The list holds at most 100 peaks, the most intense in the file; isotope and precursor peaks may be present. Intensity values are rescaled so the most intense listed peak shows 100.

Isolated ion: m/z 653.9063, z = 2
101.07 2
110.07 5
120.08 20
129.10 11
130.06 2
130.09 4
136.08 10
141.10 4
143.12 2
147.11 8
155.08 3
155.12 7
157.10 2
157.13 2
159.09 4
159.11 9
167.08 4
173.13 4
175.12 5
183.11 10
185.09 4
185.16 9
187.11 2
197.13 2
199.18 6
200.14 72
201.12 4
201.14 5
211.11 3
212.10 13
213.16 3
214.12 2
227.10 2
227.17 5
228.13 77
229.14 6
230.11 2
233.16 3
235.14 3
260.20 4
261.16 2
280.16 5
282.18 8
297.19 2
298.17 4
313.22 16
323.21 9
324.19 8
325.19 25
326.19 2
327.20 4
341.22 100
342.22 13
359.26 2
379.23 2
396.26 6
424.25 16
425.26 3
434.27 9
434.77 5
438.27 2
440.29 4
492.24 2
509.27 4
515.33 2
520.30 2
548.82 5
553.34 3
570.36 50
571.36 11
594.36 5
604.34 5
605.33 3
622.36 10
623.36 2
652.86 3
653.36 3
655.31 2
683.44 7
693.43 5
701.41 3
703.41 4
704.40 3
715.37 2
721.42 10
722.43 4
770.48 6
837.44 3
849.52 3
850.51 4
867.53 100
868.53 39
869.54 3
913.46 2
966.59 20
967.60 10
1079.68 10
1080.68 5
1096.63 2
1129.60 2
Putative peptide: NLLVPSLPNLVK
Match confidence: firm, 99%
Lower-ranked matches: -
Calculated mass: 1305.8020 Da
Precursor mass error: -3.0 ppm
Cleavages seen: 8 of 11
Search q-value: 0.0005
Source protein: BPI fold-containing family B member 1 (BPIFB1, Q8TDL5)
Protein's organism: Homo sapiens
Specificity: one end was not made by the enzyme
Order not shown by the fragments: N1-L2, P8-N9, L10-V11
Ions assigned: 129.10 [y1-H2O]; 130.09 [y1-NH3]; 147.11 [y1]; 157.10 [int(PS-CO)]; 167.08 [int(PS-H2O)]; 173.13 [int(SL-CO)]; 183.11 [int(SL-H2O)]; 185.09 [int(PS)]; 185.16 [int(LV-CO)]; 197.13 [int(VP)]; 199.18 [int(LL-CO)]; 200.14 [a2]; 201.12 [int(SL)]; 201.14 [a2 isotope]; 211.11 [b2-NH3]; 212.10 [int(PN)]; 213.16 [int(LV)]; 227.17 [int(LL)]; 228.13 [b2]; 229.14 [b2 isotope]; 280.16 [int(PSL-H2O)]; 298.17 [int(PSL)]; 313.22 [a3]; 323.21 [b3-H2O]; 324.19 [b3-NH3]; 325.19 [int(LPN)]; 326.19 [int(LPN) isotope]; 327.20 [int(NLV)]; 341.22 [b3]; 342.22 [b3 isotope]; 359.26 [y3]; 424.25 [int(PNLV)]; 425.26 [int(PNLV) isotope]; 434.27 [y8 2+]; 434.77 [y8 2+ isotope]; 438.27 [int(LPNL)]; 440.29 [b4]; 509.27 [int(PSLPN)]; 553.34 [y5-NH3]; 570.36 [y5]; 571.36 [y5 isotope]; 622.36 [int(PSLPNL)]; 623.36 [int(PSLPNL) isotope]; 683.44 [y6]; 770.48 [y7]; 849.52 [y8-H2O]; 850.51 [y8-NH3]; 867.53 [y8]; 868.53 [y8 isotope]; 869.54 [y8 2nd isotope]; 966.59 [y9]; 967.60 [y9 isotope]; 1079.68 [y10]; 1080.68 [y10 isotope]

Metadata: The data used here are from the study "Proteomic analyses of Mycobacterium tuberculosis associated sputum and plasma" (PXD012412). The study covers Mycobacterium tuberculosis and Homo sapiens. Sample details: extract: FASP tryptic digest. The protein sample was treated with trypsin for digestion. Instrument: Q Exactive; fragmentation: HCD.